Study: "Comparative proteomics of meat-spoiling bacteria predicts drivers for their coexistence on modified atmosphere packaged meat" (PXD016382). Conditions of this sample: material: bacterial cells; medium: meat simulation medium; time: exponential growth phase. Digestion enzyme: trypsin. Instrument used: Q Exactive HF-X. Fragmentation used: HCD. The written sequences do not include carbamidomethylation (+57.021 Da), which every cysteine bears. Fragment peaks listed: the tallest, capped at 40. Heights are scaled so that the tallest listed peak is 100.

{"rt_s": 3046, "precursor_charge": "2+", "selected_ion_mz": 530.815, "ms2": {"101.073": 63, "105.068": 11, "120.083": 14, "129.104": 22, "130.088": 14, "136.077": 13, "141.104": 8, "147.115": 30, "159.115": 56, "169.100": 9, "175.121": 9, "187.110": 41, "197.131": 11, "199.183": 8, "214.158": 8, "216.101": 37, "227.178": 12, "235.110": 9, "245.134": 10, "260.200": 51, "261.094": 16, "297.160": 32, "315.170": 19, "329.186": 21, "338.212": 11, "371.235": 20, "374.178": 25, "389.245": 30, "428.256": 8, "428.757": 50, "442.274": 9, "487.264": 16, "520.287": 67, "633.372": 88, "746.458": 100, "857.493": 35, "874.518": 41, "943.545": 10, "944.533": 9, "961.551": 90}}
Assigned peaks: 147.115 -> y1 | 260.200 -> y2 | 389.245 -> y3 | 520.287 -> y4 | 633.372 -> y5 | 746.458 -> y6 | 874.518 -> y7 | 961.551 -> y8 | 187.110 -> b2 | 315.170 -> b3 | 428.256 -> b4 | 129.104 -> y1-18 | 130.088 -> y1-17 | 371.235 -> y3-18 | 857.493 -> y7-17 | 428.757 -> y7-18^2+ | 943.545 -> y8-18 | 944.533 -> y8-17 | 169.100 -> b2-18 | 297.160 -> b3-18 | 159.115 -> a2 | 199.183 -> internal-LL-28 | 216.101 -> internal-SQ | 227.178 -> internal-LL | 245.134 -> internal-LM | 261.094 -> internal-ME | 329.186 -> internal-SQL | 374.178 -> internal-LME | 442.274 -> internal-SQLL | 487.264 -> internal-LLME | 101.073 -> Imm-Q
Leading candidate: VSQLLMELK
Estimated probability: 0.99
Mods: none; Formula: C47H85N11O14S; Intensity explained: 92%; Backbone bonds with an ion: 8 of 8; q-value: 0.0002; Protein: Alanine--tRNA ligase (alaS, A0AAW9K365); Species: Carnobacterium maltaromaticum; Precursor neutral mass: 1059.615 Da; Order taken from the database: none